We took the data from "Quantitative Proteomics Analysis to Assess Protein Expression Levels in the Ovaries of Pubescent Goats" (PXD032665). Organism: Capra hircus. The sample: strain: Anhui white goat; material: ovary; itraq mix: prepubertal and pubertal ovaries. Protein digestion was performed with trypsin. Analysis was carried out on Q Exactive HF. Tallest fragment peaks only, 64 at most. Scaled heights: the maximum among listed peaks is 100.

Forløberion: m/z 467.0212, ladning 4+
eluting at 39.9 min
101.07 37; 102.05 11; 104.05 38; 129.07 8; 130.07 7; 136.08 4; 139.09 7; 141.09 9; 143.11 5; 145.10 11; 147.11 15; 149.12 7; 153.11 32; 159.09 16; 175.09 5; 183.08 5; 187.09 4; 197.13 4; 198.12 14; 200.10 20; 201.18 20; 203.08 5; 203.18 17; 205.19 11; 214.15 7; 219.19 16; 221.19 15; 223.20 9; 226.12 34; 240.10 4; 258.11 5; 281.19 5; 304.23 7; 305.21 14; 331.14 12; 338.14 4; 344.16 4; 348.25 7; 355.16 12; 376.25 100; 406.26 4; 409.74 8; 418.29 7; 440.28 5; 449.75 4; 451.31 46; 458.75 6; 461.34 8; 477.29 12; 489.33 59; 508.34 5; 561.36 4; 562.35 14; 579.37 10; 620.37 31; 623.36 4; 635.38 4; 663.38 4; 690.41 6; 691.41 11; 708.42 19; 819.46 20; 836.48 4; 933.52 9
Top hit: [iTRAQ8plex]-AIMAQLPQEQK[iTRAQ8plex]
Posterior probability: 99%
Matched intensity: 64%
Peak labels:
mz,ion
451.31,y1
579.37,y2
708.42,y3
836.48,y4
933.52,y5
623.36,y8^2
376.25,b1
489.33,b2
620.37,b3
691.41,b4
819.46,b5
561.36,y2-18
562.35,y2-17
690.41,y3-18
409.74,y4-18^2
458.75,y5-17^2
348.25,a1
461.34,a2
175.09,int(MA-28)
198.12,int(PQ-28)
200.10,int(AQ)
203.08,int(MA)
226.12,int(PQ)
331.14,int(MAQ)
101.07,Imm-Q
102.05,Imm-E
104.05,Imm-M
305.21,cleaved tag